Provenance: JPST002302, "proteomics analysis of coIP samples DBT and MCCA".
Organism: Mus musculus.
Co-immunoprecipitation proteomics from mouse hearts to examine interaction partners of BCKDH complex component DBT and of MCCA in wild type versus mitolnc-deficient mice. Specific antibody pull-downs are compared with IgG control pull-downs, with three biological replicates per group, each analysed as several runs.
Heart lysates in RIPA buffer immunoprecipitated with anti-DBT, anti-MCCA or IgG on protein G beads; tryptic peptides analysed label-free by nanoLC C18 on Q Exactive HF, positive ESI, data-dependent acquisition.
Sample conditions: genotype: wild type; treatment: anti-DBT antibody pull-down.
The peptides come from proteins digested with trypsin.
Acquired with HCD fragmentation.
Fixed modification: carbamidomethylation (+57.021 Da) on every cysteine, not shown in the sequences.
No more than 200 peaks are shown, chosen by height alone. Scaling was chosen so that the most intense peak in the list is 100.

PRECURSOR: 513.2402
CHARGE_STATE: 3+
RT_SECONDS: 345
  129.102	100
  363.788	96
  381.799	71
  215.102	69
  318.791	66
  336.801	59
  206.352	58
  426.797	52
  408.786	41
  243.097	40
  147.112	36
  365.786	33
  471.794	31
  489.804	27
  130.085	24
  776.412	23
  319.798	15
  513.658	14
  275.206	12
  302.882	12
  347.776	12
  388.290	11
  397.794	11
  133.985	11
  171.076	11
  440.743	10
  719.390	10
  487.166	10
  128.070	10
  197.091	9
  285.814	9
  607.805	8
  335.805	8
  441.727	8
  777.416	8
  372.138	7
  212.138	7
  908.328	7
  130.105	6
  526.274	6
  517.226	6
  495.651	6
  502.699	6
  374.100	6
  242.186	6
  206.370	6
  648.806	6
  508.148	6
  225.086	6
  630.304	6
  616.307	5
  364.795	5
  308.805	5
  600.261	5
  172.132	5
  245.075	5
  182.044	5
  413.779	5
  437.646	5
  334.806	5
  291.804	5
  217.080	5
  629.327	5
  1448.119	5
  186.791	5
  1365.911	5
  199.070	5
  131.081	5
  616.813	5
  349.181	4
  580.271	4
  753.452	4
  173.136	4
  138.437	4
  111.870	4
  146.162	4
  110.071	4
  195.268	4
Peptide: [+26.0157]-SEEDM[+15.9949]KGSEDLKK [probable, 85%]; else none of these [unlikely, 15%]
Share of listed intensity explained: 29%; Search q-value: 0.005; Protein: Myoglobin (Mb, P04247); Protein positions: 52-64; Neutral mass: 1536.699 Da; Order not shown by the fragments: S1-E2, M5-K6, S8-D10
Explained peaks:
mz,ion
129.102,y1-H2O
130.085,y1-NH3
130.105,y1-H2O M+1
147.112,y1
215.102,a2
225.086,b2-H2O
243.097,b2
275.206,y2
372.138,b3
388.290,y3
487.166,b4
526.274,y9++
719.390,y6
776.412,y7
777.416,y7 M+1